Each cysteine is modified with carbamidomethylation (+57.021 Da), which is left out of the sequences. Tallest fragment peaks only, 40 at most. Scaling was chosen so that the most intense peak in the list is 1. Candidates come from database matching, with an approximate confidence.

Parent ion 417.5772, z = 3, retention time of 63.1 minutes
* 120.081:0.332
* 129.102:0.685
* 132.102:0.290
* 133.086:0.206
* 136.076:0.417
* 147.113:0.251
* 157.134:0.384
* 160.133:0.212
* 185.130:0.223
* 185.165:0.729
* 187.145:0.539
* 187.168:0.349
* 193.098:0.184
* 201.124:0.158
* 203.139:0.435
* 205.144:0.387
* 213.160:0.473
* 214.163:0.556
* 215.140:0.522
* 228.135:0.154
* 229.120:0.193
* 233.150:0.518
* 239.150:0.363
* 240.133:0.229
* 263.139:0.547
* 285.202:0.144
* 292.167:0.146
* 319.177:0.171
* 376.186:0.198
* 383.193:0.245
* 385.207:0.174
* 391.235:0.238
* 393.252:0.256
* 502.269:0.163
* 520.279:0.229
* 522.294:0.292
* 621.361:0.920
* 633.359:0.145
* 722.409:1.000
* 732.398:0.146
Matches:
1) YKVEIVQKPF - 75%
Observed mass: 1249.710 Da
Explained peaks: 120.081 imm F; 136.076 imm Y; 263.139 y2; 292.167 b2; 391.235 b3; 502.269 b4-H2O; 520.279 b4; 633.359 b5

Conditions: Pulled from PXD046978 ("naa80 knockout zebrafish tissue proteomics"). The material is from Danio rerio. Experimental condition: material: gut; genotype: wild type. Protein cleavage by trypsin. MS/MS on Orbitrap Exploris 480, fragmentation by HCD.